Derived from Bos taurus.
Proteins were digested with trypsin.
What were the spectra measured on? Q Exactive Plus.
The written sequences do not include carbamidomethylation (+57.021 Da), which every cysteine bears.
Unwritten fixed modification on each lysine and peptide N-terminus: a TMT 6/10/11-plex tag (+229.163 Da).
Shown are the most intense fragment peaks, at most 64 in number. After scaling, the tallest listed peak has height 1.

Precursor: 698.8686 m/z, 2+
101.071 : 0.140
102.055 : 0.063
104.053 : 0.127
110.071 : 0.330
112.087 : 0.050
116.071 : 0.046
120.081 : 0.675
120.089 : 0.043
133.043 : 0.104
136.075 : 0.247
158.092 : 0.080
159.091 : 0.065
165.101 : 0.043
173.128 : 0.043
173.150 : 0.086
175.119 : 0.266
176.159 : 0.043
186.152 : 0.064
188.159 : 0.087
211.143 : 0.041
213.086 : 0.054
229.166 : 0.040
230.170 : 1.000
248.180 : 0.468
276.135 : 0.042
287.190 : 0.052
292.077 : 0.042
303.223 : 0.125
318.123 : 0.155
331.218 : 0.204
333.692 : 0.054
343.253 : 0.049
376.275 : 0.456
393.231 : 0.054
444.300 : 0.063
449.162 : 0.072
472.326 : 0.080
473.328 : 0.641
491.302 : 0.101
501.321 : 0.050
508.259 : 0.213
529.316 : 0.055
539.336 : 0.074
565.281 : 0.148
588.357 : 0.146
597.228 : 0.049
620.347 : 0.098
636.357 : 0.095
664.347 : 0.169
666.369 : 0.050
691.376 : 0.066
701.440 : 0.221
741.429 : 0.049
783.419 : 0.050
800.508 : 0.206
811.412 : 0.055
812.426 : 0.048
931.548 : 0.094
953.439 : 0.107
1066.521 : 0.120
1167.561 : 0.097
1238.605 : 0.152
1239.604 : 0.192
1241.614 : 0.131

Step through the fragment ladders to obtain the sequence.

A precursor at m/z 698.8686 with charge 2+ means a neutral mass of 1395.723 Da.

Take water plus a proton (19.018) as the start and read the y series from the C-terminus:
y1 175.119: +156.101 = R
y ion 597.228: +422.109 = a gap that this step does not resolve
y ion 953.439: +356.211 = a gap that this step does not resolve
y ion 1066.521: +113.082 = L/I
Beyond the last y ion, up to the whole peptide (MH+): 330.21 = T with the terminal +229.16

Stepping through the b ions from the N-terminus, beginning from a proton (1.007):
b1 331.218: +330.211 = T with the terminal +229.16
b2 444.300: +113.082 = L/I
b3 501.321: +57.021 = G
b4 588.357: +87.036 = S
b5 701.440: +113.083 = L/I
b6 800.508: +99.068 = V
b7 931.548: +131.040 = M
What remains between the final b ion and the whole peptide (MH+, less water)? 447.17 = a gap that this step does not resolve

Between the cleavages of b 931.548 and y 175.119, by the precursor mass: 291.07 = tentatively C(+57.02) + M, order unknown

Reading, N- to C-terminus: TLGSLVM[gap 291.07]R (unresolved stretches are given as masses). Read L as L or I.

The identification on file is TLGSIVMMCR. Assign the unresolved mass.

MC[Carbamidomethyl] accounts for the 291.07 gap (calc. 291.071).
Total: 1395.724 Da calculated, 1395.723 Da from the precursor.

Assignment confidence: almost certain, 99%
Ions assigned:
175.119: y1
597.228: y4
953.439: y8
1066.521: y9
331.218: b1
444.300: b2
501.321: b3
588.357: b4
701.440: b5
800.508: b6
931.548: b7
158.092: y1-NH3
318.123: y2-NH3
449.162: y3-NH3
303.223: a1
473.328: a3
104.053: imm M
112.087: imm R-NH3
133.043: imm C(cam)
230.170: cleaved tag